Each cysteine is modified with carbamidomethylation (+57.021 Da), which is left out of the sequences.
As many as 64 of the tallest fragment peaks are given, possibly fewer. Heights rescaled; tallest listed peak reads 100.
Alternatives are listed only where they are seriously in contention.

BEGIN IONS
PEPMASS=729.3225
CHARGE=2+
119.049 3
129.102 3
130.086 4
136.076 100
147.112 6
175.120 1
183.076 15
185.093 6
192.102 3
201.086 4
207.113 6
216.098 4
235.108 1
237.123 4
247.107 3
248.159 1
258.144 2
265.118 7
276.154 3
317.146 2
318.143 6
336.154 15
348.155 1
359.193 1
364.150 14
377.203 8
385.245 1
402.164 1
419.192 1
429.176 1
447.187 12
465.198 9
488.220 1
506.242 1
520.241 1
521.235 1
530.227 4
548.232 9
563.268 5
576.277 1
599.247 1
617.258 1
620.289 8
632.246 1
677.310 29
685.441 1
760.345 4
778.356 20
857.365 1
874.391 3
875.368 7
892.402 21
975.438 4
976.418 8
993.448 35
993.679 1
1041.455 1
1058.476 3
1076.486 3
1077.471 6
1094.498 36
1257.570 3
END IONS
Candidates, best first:
#1 (ac)-SAYTTNTGGGETEK (0.99)
Calculated mass: 1456.6318 Da | Protein match: Fructose-1,6-bisphosphatase (BJF96_g3034, A0A2J8F4M6) | Position in protein: 2-15 | Neutral mass: 1456.630 Da | Order taken from the database: S1-A2
Assigned peaks:
129.102 y1-H2O
130.086 y1-NH3
136.076 imm Y
147.112 y1
183.076 b2-H2O
201.086 b2
207.113 int(AY-CO)
216.098 int(TN)
235.108 int(AY)
237.123 int(YT-CO)
247.107 int(YT-H2O)
258.144 y2-H2O
265.118 int(YT)
276.154 y2
317.146 int(TTN)
336.154 a3
359.193 y3-H2O
364.150 b3
377.203 y3
447.187 b4-H2O
465.198 b4
488.220 y10-H2O++
506.242 y4
548.232 b5-H2O
563.268 y5
620.289 y6
677.310 y7
760.345 y8-H2O
778.356 y8
874.391 y9-H2O
875.368 y9-NH3
892.402 y9
975.438 y10-H2O
976.418 y10-NH3
993.448 y10
1076.486 y11-H2O
1077.471 y11-NH3
1094.498 y11
1257.570 y12

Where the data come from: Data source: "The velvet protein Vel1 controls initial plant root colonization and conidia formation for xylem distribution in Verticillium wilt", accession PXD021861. Taxonomy: Verticillium dahliae JR2. The protein sample was treated with trypsin for digestion. Measured on Q Exactive HF. Fragment m/z values are singly charged equivalents where a charge could be assigned, and as recorded otherwise.